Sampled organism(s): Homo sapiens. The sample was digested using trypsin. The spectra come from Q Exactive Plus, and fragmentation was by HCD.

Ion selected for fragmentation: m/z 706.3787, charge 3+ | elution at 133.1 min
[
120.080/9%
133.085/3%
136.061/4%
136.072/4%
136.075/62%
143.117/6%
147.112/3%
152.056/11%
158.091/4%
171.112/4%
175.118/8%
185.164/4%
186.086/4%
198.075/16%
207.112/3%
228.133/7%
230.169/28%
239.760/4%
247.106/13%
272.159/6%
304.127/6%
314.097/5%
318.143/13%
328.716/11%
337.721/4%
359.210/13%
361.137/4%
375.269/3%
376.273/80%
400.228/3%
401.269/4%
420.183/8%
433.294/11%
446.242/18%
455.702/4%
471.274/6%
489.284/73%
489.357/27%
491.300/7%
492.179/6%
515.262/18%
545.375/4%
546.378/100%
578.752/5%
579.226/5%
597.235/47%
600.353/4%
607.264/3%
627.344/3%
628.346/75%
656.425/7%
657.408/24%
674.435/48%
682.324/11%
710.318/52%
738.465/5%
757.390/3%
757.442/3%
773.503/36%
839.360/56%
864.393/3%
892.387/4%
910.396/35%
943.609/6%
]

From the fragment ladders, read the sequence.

Precursor (3+) at m/z 706.3787: neutral mass 2116.114 Da.

y series, read from the C-terminus, beginning at water plus a proton (19.018):
y1 376.273: +357.255 = K(+229.16)
y2 489.357: +113.084 = L/I
y3 546.378: +57.021 = G
y4 674.435: +128.057 = Q
y5 773.503: +99.068 = V
y7 943.609: +170.106 = a gap, perhaps A + V, or G + L/I
The last y ion falls 1173.51 short of MH+, which corresponds to a gap that this step does not resolve

b-ion ladder, read starting at the N-terminus, from a single proton (1.007):
b1 359.210: +358.203 = E with the terminal +229.16
b2 446.242: +87.032 = S
b3 597.235: +150.993 = C(+47.98)
b4 710.318: +113.083 = L/I
b5 839.360: +129.042 = E
b6 910.396: +71.036 = A

b 910.396 plus y 943.609 differs from the neutral mass plus two protons by 264.12 = a gap, perhaps T + Y

That gives [TMT6plex]-ESC[Trioxidation]LEA[264.12][170.106]VQGLK[TMT6plex]; these steps do not settle the rest. Mass does not tell L from I, so L stands for either.

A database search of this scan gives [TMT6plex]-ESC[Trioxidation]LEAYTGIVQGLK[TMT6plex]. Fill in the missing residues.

Gap 264.12 -> YT (264.111)
Gap 170.106 -> GI (170.106)
Whole peptide: calculated 2116.113 Da, measured 2116.114.

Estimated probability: 0.90
Interpreted peaks: Y immonium (136.075), int. GI-CO (143.117), int. QG-CO (158.091), int. GI (171.112), int. QG (186.086), int. VQ (228.133), intact tag (230.169), int. TGI (272.159), y4(2+) (337.721), b1 (359.210), y1 (376.273), b2 (446.242), y2 (489.357), y3 (546.378), b3-H2O (579.226), b3 (597.235), y4-H2O (656.425), y4-NH3 (657.408), y4 (674.435), a4 (682.324), b4 (710.318), y5 (773.503), b5 (839.360), b6-H2O (892.387), b6 (910.396), y7 (943.609)